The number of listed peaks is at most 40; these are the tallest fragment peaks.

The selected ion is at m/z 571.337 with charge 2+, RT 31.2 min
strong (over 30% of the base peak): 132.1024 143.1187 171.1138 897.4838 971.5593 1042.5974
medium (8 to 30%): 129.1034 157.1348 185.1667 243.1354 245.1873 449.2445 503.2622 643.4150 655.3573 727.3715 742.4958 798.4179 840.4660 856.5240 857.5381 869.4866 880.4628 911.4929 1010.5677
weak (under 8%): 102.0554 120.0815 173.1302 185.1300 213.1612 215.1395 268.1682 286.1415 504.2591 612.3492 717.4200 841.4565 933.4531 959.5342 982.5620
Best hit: VADNVRIEIL, secure
Mods: none
Chemical formula: C50H88N14O16
Calculated mass: 1140.6503 Da
Bond coverage: 8 of 9
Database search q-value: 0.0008
Source protein: Preprotein translocase subunit YajC (SAMN02745219_01929, A0A1M6H7J4)
Protein positions: 68-77
Residues whose order the peaks leave open: I7-E8
What each peak is:
102.0554	immonium E
132.1024	y1
143.1187	a2
171.1138	b2
215.1395	internal IE-28
243.1354	internal IE
245.1873	y2
286.1415	b3
449.2445	b8^2
643.4150	y5
655.3573	b6
742.4958	y6
856.5240	y7
869.4866	a8
880.4628	b8-17
897.4838	b8
971.5593	y8
1010.5677	b9
1042.5974	y9

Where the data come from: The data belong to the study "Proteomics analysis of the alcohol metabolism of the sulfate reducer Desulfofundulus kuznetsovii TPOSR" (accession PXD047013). The biological material was derived from Desulfofundulus sp. TPOSR. Recorded for this sample: strain: TPOSR (DSM 110707); genome: GCF_011393055.1; material: cells; treatment: methanol (20 mM) as electron donor; time: mid-exponential phase. Cleavage enzyme: trypsin. Tandem mass spectra were obtained on Orbitrap Exploris 480 by means of HCD fragmentation.